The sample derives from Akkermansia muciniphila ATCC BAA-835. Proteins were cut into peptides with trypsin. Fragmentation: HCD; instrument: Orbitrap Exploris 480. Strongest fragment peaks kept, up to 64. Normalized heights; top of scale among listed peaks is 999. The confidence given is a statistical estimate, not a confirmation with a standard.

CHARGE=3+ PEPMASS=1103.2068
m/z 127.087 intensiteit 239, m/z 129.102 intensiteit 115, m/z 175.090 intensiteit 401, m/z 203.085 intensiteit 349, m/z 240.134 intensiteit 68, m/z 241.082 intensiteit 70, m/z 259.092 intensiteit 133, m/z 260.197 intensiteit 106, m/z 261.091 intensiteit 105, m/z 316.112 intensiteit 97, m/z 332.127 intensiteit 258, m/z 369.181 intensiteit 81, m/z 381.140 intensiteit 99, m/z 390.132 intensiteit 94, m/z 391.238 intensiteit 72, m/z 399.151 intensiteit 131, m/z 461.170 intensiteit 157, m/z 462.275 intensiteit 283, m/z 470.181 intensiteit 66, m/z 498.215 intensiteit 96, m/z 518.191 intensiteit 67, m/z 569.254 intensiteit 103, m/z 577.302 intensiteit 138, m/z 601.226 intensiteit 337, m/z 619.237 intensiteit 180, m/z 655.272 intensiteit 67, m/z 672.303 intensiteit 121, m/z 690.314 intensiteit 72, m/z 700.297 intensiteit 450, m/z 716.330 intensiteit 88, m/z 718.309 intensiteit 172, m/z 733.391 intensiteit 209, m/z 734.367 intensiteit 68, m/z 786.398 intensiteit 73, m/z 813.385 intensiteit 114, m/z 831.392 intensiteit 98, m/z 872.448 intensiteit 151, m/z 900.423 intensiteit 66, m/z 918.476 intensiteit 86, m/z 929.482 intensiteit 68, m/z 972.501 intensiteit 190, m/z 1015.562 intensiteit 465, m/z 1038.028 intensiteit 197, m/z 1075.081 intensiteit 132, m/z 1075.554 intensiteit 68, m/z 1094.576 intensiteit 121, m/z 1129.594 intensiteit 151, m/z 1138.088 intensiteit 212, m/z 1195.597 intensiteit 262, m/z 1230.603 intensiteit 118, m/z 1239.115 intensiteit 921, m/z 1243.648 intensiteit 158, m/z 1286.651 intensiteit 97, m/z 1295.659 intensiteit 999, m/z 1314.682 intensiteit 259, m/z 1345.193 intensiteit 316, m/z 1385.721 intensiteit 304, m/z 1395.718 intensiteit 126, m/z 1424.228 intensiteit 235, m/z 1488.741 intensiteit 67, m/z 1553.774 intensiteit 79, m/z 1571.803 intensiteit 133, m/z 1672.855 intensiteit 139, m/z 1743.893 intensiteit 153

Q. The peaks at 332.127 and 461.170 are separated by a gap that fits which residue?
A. Peak-to-peak difference 129.043; matches glutamate (E), residue mass 129.043.

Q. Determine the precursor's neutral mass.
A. 3306.599 Da, i.e. (m/z − 1.00728) × 3.

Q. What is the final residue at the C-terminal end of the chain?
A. Lysine, K.

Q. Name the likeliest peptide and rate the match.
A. AMEEGTVLSDSLMSIATWAANNPGKGVDAMLK
Match confidence: very strong, 99%

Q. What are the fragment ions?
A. {"1295.659": "y25 2+", "1239.115": "y24 2+", "1015.562": "y10", "700.297": "b7-H2O", "175.090": "a2", "203.085": "b2", "601.226": "b6-H2O", "1345.193": "y26 2+", "1385.721": "y14", "462.275": "y4", "1195.597": "y23 2+", "1314.682": "y13", "332.127": "b3", "1424.228": "y28 2+", "1138.088": "y22 2+", "733.391": "y7", "1038.028": "y20 2+", "972.501": "y19 2+", "619.237": "b6", "718.309": "b7", "1243.648": "y12", "461.170": "b4", "1743.893": "y17", "872.448": "y17 2+", "1129.594": "y11", "1672.855": "y16", "577.302": "y5", "259.092": "int(EE)", "1571.803": "y15", "1395.718": "y27 2+", "1094.576": "y21 2+", "1230.603": "y24-NH3 2+", "129.102": "y1-H2O", "813.385": "b8-H2O", "260.197": "y2", "261.091": "int(ME)", "831.392": "b8", "1286.651": "y25-H2O 2+", "316.112": "int(EEG)", "390.132": "int(MEE)", "1553.774": "y15-H2O", "786.398": "y15 2+", "690.314": "a7", "391.238": "y3", "241.082": "int(EE-H2O)", "1488.741": "y29 2+", "518.191": "b5", "900.423": "b9-H2O"}

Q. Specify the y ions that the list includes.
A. y2, y3, y4, y5, y7, y10, y11, y12, y13, y14, y15, y16, y17, y19, y20, y21, y22, y23, y24, y25, y26, y27, y28 and y29.

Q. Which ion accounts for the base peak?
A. It is y25 2+ at m/z 1295.659: the last 25 residues (LSDSLMSIATWAANNPGKGVDAMLK), charge 2+.

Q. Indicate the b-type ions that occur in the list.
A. b2, b3, b4, b5, b6, b7 and b8.